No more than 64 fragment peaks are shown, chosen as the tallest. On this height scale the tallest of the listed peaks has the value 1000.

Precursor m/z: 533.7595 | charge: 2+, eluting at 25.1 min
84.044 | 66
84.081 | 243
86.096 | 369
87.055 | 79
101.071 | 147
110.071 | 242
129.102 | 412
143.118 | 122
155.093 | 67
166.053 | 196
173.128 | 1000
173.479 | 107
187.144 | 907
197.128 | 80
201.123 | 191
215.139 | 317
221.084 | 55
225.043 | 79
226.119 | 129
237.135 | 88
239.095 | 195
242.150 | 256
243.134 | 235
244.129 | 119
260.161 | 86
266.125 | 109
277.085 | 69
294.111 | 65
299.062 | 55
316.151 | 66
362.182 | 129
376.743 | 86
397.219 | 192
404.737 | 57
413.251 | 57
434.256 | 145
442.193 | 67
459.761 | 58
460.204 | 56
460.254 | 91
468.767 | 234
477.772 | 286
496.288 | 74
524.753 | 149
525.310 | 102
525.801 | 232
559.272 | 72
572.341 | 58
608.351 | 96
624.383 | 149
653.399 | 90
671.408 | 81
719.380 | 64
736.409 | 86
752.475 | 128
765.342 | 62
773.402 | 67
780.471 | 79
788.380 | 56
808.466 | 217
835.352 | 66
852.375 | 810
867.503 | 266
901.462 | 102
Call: TLSDKEVQM[+15.9949]
Estimated confidence: high, 99%
Molecular formula: C43H75N11O18S
Calculated monoisotopic mass: 1065.5012 Da
Mass error: +3.0 ppm
Intensity explained: 36%
Backbone bonds with an ion: 4 of 8
From protein: Centromere protein F (CENPF, P49454)
Species: Homo sapiens
Neutral mass: 1065.504 Da
Order taken from the database: T1-L2, D4-V7
Fragment matches: 166.053: y1 | 294.111: y2 | 765.342: y6 | 852.375: y7 | 215.139: b2 | 773.402: b7 | 901.462: b8 | 277.085: y2-17 | 788.380: y7-64 | 835.352: y7-17 | 197.128: b2-18 | 187.144: a2 | 524.753: parent-18^2 | 460.204: int SDKE | 84.044: Imm-E-18 | 84.081: Imm-K-17 | 86.096: Imm-L/I | 101.071: Imm-Q
Further peaks fit a co-eluting peptide: SLDKKVHQL, charge 2, m/z 534.32; its peaks: 201.123: b2 | 260.161: y2 | 316.151: b3 | 397.219: y3 | 496.288: y4 | 572.341: b5 | 624.383: y5 | 671.408: b6 | 752.475: y6 | 808.466: b7 | 867.503: y7

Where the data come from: Taxonomy: Homo sapiens. Sample details: run type: fraction series; strain: SK-N-MC expressing HLA-A*02:01; material: cells; health: Ewing sarcoma; treatment: interferon gamma; dose: 100 IU/mL; time: 24 h; extract: HLA class I peptides (bb7.2 immunoprecipitation); fraction: 3. The peptides were analyzed without enzymatic digestion. Mass spectrometer Orbitrap Fusion, fragmentation HCD.